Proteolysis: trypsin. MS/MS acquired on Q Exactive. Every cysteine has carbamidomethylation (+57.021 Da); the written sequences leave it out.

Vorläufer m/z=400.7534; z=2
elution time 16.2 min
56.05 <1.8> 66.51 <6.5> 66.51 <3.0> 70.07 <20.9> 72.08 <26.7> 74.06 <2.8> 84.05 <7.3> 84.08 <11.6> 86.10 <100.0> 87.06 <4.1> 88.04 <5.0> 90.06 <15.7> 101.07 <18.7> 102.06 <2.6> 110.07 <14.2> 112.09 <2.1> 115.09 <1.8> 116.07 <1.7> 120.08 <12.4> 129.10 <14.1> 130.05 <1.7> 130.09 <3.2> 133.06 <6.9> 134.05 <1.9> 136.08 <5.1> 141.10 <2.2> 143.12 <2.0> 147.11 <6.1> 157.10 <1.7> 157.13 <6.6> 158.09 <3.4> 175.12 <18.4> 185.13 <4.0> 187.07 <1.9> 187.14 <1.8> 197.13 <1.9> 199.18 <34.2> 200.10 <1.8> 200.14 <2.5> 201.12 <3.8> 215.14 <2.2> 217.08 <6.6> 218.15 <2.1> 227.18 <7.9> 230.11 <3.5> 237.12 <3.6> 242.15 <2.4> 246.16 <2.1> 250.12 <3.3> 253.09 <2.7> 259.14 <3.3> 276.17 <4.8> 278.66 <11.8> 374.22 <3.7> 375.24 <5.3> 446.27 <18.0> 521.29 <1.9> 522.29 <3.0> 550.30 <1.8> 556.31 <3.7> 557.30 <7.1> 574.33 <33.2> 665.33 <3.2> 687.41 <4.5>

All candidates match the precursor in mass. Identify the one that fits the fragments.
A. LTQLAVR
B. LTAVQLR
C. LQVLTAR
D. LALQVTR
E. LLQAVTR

Answer: E
Counting the matched b and y ions gives 3 for A, 3 for B, 4 for C, 5 for D and 7 for E.

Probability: 99%
Labelled peaks: [(72.08, "immonium V"), (74.06, "immonium T"), (84.05, "immonium Q-NH3"), (86.10, "immonium L/I"), (101.07, "immonium Q"), (112.09, "immonium R-NH3"), (158.09, "y1-NH3"), (175.12, "y1"), (199.18, "a2"), (200.10, "internal-QA"), (201.12, "internal-VT"), (227.18, "b2"), (242.15, "internal-LQ"), (259.14, "y2-NH3"), (276.17, "y2"), (278.66, "y5-H2O(2+)"), (375.24, "y3"), (446.27, "y4"), (557.30, "y5-NH3"), (574.33, "y5"), (687.41, "y6")]